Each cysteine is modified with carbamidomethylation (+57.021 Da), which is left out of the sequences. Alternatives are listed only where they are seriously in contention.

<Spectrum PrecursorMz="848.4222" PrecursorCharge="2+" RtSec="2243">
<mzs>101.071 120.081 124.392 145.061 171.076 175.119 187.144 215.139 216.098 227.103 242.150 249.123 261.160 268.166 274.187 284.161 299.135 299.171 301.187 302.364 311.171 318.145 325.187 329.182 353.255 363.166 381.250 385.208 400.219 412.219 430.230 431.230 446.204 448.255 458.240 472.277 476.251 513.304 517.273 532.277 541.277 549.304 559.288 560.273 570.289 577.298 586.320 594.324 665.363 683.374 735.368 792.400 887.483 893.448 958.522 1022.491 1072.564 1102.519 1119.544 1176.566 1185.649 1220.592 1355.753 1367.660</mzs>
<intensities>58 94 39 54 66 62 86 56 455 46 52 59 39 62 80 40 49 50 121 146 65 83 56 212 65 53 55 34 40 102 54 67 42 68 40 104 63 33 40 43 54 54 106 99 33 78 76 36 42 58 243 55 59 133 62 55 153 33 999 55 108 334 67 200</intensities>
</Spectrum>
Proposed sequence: SGALFTPETFQNEVR (99%)
Molecular formula: C75H114N20O25 | Theoretical neutral mass: 1694.8264 Da | Precursor mass error: +2.0 ppm | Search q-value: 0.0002 | Cleavage: one end was not made by the enzyme
Fragment ions:
- y1, 175.12
- y2, 274.19
- y4, 517.27
- y6, 792.40
- y7, 893.45
- y8, 1022.49
- y9, 1119.54
- y9^2, 560.27
- y10, 1220.59
- y11, 1367.66
- b2, 145.06
- b3, 216.10
- b4, 329.18
- b5, 476.25
- b6, 577.30
- y9-NH3, 1102.52
- b4-H2O, 311.17
- b5-H2O, 458.24
- b6-H2O, 559.29
- a4, 301.19
- a5, 448.26
- a6, 549.30
- internal PE, 227.10
- internal GAL, 242.15
- internal FT, 249.12
- internal LF, 261.16
- imm. Q, 101.07
- imm. F, 120.08

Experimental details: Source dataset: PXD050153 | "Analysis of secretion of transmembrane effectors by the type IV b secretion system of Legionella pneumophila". This sample is of Legionella pneumophila origin. The proteins were cleaved with trypsin. For these measurements the instrument was Q Exactive and fragmentation was done by HCD.